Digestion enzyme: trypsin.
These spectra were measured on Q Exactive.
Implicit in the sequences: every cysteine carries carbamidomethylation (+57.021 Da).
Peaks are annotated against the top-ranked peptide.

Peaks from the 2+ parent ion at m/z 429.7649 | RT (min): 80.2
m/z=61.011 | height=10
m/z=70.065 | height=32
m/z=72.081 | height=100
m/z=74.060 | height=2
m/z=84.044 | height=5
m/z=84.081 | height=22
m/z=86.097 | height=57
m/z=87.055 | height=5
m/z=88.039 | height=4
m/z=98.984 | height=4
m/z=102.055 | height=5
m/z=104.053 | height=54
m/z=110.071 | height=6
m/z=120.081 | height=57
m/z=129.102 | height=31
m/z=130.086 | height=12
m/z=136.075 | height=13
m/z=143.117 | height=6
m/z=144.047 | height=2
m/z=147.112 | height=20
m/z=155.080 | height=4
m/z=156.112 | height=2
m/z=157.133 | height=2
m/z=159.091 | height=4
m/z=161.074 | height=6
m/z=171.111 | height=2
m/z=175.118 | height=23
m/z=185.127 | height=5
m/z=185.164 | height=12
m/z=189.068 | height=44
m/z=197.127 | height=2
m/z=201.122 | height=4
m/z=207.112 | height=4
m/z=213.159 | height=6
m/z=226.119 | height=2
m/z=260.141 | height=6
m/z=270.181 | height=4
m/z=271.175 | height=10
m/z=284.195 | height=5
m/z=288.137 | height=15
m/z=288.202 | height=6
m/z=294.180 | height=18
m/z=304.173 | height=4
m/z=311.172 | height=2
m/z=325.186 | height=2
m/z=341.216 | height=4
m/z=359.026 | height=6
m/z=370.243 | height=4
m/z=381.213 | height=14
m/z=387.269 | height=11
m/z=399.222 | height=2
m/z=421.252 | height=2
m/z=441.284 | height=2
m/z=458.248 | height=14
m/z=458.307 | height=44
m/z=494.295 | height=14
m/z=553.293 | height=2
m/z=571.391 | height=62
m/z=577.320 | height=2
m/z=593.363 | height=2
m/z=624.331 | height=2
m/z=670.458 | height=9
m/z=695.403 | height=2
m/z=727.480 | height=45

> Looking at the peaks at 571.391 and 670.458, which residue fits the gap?
The distance between the peaks is 99.067, which fits the residue mass of valine (V), 99.068.

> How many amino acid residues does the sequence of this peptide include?
Peptide length = 8 residues.

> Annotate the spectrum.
{"y1 +R": 175.118, "y2 +L": 288.202, "y3 +V": 387.269, "y4 +A": 458.307, "y5 +L": 571.391, "y6 +V": 670.458, "y7 +G": 727.480, "b2 +MG": 189.068, "b3 +V": 288.137, "y2-NH3": 271.175, "y3-NH3": 370.243, "y4-NH3": 441.284, "a2": 161.074, "a3": 260.141, "precursor-NH3²⁺": 421.252, "internal AV-CO": 143.117, "internal LA-CO": 157.133, "internal AV": 171.111, "internal LA": 185.127, "internal VL-CO": 185.164, "internal VL": 213.159, "internal GVL": 270.181, "internal VLA": 284.195, "internal GVLA": 341.216, "V immonium": 72.081, "L/I immonium": 86.097, "M immonium": 104.053}

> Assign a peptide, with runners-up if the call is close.
MGVLAVLR, 0.99